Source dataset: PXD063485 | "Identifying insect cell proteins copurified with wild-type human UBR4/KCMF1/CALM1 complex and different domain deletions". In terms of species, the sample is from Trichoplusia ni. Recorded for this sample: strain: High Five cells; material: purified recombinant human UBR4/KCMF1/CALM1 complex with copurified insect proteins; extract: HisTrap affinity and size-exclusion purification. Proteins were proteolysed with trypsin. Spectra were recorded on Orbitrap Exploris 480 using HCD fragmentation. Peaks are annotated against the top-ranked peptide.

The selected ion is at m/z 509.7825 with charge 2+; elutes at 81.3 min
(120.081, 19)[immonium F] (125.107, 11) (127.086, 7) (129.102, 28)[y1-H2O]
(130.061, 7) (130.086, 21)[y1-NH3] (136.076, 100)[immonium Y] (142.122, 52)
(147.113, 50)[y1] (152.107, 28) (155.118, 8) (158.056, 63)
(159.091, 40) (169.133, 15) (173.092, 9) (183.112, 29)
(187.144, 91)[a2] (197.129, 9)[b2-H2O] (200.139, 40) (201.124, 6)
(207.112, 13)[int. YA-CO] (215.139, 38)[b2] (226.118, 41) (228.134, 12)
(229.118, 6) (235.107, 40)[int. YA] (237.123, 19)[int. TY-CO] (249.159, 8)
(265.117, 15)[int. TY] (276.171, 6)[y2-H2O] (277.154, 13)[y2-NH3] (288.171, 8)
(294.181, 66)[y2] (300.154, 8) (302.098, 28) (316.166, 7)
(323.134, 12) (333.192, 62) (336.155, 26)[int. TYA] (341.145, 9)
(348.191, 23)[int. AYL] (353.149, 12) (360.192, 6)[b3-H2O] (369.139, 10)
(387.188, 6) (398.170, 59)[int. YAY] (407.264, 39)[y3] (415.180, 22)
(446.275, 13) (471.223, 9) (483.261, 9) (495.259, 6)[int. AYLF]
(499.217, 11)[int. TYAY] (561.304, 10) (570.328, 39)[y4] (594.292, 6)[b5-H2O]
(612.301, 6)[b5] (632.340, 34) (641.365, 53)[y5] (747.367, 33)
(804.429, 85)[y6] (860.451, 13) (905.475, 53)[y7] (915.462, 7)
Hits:
  LTYAYLFK - almost certain
Modified residues: none | Molecular formula: C52H75N9O12 | Precursor error: -3.0 ppm | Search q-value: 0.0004 | Measured neutral mass: 1017.550 Da | Residues whose order the peaks leave open: none